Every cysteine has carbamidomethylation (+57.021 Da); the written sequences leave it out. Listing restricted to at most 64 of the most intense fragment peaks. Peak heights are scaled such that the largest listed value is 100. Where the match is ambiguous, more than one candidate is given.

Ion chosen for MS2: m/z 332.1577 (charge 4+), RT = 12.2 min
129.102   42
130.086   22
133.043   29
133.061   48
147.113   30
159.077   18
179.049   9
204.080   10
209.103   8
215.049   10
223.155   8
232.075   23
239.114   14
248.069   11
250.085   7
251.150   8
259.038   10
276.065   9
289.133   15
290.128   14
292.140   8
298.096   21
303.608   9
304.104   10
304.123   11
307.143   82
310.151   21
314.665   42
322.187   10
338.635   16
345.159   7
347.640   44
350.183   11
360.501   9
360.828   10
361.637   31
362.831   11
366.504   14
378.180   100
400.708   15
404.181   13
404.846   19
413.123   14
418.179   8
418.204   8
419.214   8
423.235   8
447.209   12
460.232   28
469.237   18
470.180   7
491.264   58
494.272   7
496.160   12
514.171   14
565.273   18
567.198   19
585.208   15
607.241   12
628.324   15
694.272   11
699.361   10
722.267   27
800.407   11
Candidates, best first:
1) LDCHTAHIACK (confidence 50%)
2) IDCHTAHIACK (confidence 50%)
The sequence fits with Ile and with Leu.
Assignments for the leading candidate: 378.18 [y3]; 307.14 [y2]; 491.26 [y4]; 314.67 [y5^2]; 129.10 [y1-H2O]; 147.11 [y1]; 133.04 [immonium C(cam)]; 460.23 [y8-H2O^2]; 232.08 [internal AC]; 130.09 [y1-NH3]; 310.15 [internal HTA]; 298.10 [internal CH]; 404.85 [y10^3]; 469.24 [y8^2]; 400.71 [y7^2]; 628.32 [y5]; 289.13 [y2-H2O]; 366.50 [y9^3]; 514.17 [internal DCHT]; 239.11 [internal HT]; 413.12 [internal DCH]; 447.21 [internal HTAH]; 800.41 [y7]; 350.18 [y6^2]; 248.07 [internal DC-CO]; 204.08 [internal AC-CO]; 322.19 [internal AHI]; 699.36 [y6]; 276.07 [internal DC]; 423.24 [internal TAHI]; 223.16 [internal HI-CO]; 418.18 [b7^2]; 209.10 [internal AH]; 292.14 [internal HTA-H2O]; 251.15 [internal HI]; 345.16 [internal IAC]; 470.18 [internal CHTA]

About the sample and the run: Sample from Homo sapiens. Experimental condition: clinical group: histologically normal; time: adult; material: monocytes; extract: basic reversed-phase peptide fractionation; method: basic reversed-phase fractionation, LTQ Orbitrap Elite; fraction: 21. Ions fragmented via HCD.